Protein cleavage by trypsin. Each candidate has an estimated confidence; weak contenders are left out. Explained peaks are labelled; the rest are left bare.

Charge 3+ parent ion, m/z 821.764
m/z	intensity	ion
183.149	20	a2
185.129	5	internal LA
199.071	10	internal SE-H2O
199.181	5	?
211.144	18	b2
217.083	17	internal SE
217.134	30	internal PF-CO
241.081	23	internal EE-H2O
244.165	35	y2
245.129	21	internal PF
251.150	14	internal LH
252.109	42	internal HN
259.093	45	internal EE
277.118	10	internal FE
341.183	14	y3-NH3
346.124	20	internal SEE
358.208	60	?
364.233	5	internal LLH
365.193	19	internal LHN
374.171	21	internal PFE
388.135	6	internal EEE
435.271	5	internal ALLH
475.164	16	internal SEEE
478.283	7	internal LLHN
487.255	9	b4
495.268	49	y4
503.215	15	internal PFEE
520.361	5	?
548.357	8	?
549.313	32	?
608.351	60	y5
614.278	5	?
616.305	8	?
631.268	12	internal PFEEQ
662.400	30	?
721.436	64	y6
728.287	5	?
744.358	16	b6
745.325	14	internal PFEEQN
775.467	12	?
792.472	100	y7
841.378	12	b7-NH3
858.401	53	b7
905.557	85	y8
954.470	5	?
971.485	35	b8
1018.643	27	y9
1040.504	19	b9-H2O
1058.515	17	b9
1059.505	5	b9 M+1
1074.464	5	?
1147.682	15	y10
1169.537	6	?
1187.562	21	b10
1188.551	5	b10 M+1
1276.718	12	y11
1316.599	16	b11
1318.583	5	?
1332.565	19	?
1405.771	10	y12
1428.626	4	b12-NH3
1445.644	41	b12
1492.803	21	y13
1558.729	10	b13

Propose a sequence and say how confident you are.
{"IPFEEQNLSEEEILALLHNPK": "good, 95%"}

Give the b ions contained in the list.
b2, b4, b6, b7, b8, b9, b10, b11, b12 and b13.